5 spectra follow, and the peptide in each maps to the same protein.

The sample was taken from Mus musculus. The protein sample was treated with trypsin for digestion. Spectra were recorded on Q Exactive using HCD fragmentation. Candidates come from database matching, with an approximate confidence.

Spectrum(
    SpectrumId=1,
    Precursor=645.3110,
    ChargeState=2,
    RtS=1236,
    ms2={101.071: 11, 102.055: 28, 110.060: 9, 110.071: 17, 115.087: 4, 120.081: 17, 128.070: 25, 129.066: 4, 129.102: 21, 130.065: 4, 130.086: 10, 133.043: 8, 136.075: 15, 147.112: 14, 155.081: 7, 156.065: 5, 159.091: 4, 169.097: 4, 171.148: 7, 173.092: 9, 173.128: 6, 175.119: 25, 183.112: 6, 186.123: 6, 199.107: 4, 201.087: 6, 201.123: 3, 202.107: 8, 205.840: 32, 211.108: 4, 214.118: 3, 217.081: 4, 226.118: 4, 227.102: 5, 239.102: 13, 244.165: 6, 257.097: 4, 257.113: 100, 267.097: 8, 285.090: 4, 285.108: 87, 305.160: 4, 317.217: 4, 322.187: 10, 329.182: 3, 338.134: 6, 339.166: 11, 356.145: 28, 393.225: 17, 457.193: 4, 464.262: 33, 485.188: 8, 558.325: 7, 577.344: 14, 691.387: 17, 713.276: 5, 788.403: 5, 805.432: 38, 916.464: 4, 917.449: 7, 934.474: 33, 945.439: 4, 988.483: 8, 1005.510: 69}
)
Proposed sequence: [+26.0157]-EEAENNLAAFR, probability 0.90
Fragment ions: 175.119: y1 | 322.187: y2 | 393.225: y3 | 464.262: y4 | 577.344: y5 | 691.387: y6 | 805.432: y7 | 934.474: y8 | 1005.510: y9 | 156.065: b1 | 285.108: b2 | 356.145: b3 | 485.188: b4 | 713.276: b6 | 305.160: y2-NH3 | 788.403: y7-NH3 | 916.464: y8-H2O | 917.449: y8-NH3 | 988.483: y9-NH3 | 267.097: b2-H2O | 338.134: b3-H2O | 128.070: a1 | 257.113: a2 | 457.193: a4 | 173.092: int. EA-CO | 201.087: int. EA | 102.055: E immonium | 120.081: F immonium

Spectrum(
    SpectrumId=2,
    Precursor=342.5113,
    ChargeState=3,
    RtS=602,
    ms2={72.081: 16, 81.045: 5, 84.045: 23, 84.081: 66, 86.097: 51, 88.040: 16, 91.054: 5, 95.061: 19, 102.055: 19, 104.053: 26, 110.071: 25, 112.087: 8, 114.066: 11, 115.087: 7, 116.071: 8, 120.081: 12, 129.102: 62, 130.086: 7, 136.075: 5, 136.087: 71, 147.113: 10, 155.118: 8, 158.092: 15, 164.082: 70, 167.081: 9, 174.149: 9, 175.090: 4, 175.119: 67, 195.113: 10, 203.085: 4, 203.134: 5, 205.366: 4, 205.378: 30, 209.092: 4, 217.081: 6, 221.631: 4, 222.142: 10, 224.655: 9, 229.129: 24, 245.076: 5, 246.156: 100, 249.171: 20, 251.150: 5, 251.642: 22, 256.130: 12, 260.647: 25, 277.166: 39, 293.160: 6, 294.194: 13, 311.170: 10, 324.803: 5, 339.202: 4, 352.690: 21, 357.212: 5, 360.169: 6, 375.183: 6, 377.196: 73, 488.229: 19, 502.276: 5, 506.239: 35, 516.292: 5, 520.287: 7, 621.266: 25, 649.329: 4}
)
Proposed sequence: [+26.0157]-HLKDEMAR, probability 0.90
Fragment ions: 175.119: y1 | 246.156: y2 | 377.196: y3 | 506.239: y4 | 621.266: y5 | 375.183: y6^2 | 164.082: b1 | 277.166: b2 | 203.134: b3^2 | 520.287: b4 | 260.647: b4^2 | 649.329: b5 | 158.092: y1-NH3 | 229.129: y2-NH3 | 360.169: y3-NH3 | 488.229: y4-H2O | 502.276: b4-H2O | 251.642: b4-H2O^2 | 136.087: a1 | 249.171: a2 | 175.090: int. MA-CO | 203.085: int. MA | 217.081: int. DE-CO | 245.076: int. DE | 357.212: int. LKD | 84.045: E-H2O immonium | 84.081: K-NH3 immonium | 86.097: L/I immonium | 88.040: D immonium | 102.055: E immonium | 104.053: M immonium | 110.071: H immonium | 112.087: R-NH3 immonium

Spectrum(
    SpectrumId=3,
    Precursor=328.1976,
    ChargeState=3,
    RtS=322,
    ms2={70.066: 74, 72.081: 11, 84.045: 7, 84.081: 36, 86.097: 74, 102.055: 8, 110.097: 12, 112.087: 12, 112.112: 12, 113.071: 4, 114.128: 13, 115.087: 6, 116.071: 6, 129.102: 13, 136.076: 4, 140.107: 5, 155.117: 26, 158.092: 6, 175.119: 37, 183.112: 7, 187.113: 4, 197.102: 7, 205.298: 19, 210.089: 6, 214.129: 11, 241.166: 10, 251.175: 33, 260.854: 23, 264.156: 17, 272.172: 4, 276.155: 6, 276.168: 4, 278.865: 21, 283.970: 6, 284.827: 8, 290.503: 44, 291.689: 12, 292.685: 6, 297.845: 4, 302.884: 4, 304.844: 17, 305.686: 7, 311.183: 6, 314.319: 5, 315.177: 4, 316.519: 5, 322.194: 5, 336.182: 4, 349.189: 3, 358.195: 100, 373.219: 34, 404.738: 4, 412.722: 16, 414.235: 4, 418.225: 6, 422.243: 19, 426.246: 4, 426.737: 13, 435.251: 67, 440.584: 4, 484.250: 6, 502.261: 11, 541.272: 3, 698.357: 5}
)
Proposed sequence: [+26.0157]-LKGREPTR, probability 0.85
Fragment ions: 175.119: y1 | 276.168: y2 | 373.219: y3 | 187.113: y3^2 | 502.261: y4 | 358.195: y6^2 | 422.243: y7^2 | 140.107: b1 | 241.166: b4^2 | 305.686: b5^2 | 404.738: b7^2 | 158.092: y1-NH3 | 484.250: y4-H2O | 698.357: y6-NH3 | 349.189: y6-H2O^2 | 251.175: b2-NH3 | 112.112: a1 | 322.194: prec-H2O^3 | 214.129: int. GR | 70.066: P immonium | 84.045: E-H2O immonium | 84.081: K-NH3 immonium | 86.097: L/I immonium | 102.055: E immonium | 112.087: R-NH3 immonium

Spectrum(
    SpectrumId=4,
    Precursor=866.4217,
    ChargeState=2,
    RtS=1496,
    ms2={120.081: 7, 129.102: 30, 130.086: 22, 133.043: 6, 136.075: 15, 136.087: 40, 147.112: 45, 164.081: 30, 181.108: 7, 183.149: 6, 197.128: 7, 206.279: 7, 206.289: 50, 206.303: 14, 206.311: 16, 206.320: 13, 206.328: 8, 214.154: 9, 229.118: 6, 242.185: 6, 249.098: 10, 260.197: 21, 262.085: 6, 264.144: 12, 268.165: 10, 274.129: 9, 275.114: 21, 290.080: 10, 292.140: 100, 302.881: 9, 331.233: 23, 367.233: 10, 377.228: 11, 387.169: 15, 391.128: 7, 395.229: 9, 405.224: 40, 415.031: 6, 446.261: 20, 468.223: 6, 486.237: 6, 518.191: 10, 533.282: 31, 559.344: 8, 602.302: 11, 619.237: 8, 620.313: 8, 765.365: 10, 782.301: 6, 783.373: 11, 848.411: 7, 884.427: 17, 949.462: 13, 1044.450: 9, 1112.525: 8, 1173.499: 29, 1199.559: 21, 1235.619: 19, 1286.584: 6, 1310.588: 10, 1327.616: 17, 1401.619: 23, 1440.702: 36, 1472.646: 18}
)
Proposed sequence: [+26.0157]-HQIQSYTC[+57.0215]EIDALK, probability 0.85
Fragment ions: 147.112: y1 | 260.197: y2 | 331.233: y3 | 446.261: y4 | 559.344: y5 | 848.411: y7 | 949.462: y8 | 1112.525: y9 | 1199.559: y10 | 1327.616: y11 | 1440.702: y12 | 164.081: b1 | 292.140: b2 | 405.224: b3 | 533.282: b4 | 620.313: b5 | 783.373: b6 | 884.427: b7 | 1044.450: b8 | 1173.499: b9 | 1286.584: b10 | 1401.619: b11 | 1472.646: b12 | 129.102: y1-H2O | 130.086: y1-NH3 | 242.185: y2-H2O | 1310.588: y11-NH3 | 274.129: b2-H2O | 275.114: b2-NH3 | 602.302: b5-H2O | 765.365: b6-H2O | 136.087: a1 | 264.144: a2 | 377.228: a3 | 229.118: int. ID | 262.085: int. TC[+57.0215] | 290.080: int. C[+57.0215]E | 391.128: int. TC[+57.0215]E | 518.191: int. C[+57.0215]EID | 133.043: C(cam) immonium | 136.075: Y immonium

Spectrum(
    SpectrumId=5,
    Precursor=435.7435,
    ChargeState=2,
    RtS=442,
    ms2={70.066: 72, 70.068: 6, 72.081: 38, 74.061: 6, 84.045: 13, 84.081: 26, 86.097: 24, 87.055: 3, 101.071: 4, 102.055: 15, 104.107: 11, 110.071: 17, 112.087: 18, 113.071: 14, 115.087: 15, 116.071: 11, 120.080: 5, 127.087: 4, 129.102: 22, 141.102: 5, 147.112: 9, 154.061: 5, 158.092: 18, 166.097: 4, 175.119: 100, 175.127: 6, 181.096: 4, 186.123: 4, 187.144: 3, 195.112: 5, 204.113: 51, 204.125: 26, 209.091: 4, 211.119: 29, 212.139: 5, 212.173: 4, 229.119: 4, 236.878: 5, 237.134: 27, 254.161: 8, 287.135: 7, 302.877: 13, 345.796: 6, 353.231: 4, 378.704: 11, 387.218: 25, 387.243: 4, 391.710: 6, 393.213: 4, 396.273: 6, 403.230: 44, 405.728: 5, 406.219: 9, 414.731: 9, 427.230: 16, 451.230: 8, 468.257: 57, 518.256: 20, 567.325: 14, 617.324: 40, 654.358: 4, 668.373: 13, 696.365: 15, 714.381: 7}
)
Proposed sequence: [+26.0157]-ARVDVER, probability 0.85
Fragment ions: 175.119: y1 | 403.230: y3 | 518.256: y4 | 617.324: y5 | 387.218: y6^2 | 254.161: b2 | 353.231: b3 | 468.257: b4 | 567.325: b5 | 696.365: b6 | 158.092: y1-NH3 | 287.135: y2-NH3 | 378.704: y6-NH3^2 | 237.134: b2-NH3 | 451.230: b4-NH3 | 70.066: a1 | 668.373: a6 | 427.230: prec-NH3^2 | 229.119: int. VE | 72.081: V immonium | 84.045: E-H2O immonium | 102.055: E immonium | 112.087: R-NH3 immonium

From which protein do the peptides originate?
Desmin (Des, P31001).

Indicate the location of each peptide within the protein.
LKGREPTR (142-149), ARVDVER (173-179), EEAENNLAAFR (201-211), HQIQSYTCEIDALK (325-338), HLKDEMAR (375-382).

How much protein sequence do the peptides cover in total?
The sequence coverage is 48 of 469 residues, equal to 10%.